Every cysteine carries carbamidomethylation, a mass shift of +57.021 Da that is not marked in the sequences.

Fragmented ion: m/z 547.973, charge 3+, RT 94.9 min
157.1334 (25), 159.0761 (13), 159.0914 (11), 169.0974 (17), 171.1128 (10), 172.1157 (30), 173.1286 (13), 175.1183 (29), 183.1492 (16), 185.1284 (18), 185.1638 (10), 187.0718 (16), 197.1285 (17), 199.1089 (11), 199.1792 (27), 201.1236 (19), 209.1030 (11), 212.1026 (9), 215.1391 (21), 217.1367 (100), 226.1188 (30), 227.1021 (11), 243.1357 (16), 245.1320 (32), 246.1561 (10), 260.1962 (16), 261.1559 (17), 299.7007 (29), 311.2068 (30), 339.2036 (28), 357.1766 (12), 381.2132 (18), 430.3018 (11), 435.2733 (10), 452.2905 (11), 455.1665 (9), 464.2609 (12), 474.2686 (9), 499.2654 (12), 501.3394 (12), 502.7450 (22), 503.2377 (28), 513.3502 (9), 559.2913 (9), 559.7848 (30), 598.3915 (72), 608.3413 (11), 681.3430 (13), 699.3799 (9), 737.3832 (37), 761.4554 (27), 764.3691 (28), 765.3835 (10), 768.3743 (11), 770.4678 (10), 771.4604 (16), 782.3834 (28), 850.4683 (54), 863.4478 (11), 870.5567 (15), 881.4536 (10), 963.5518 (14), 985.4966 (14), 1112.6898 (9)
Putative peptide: LIAHMDTVYPAGILK
Reliability: firm, 99%
Mods: none
Cleavages seen: 8 of 14
From protein: Glutamate carboxypeptidase, metallopeptidase (Rmet_4870, Q1LDP4)
Residues: 106-120
Observed mass: 1640.897 Da
Specificity: one end was not made by the enzyme
Marked peaks: 598.39: y6 | 226.12: internal PAG | 299.70: y6++ | 339.20: internal PAGI | 782.38: b7 | 764.37: b7-H2O | 761.46: y7 | 199.18: a2 | 260.20: y2 | 681.34: b6 | 501.34: y5 | 863.45: b8-H2O | 430.30: y4 | 881.45: b8 | 435.27: b4

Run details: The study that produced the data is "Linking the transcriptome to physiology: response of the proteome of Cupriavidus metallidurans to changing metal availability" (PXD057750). Organism(s): Cupriavidus metallidurans CH34. Sample conditions: medium: Tris-buffered mineral salt medium with sodium gluconate. Digest: trypsin. Spectra from Orbitrap Exploris 480, fragmentation method HCD.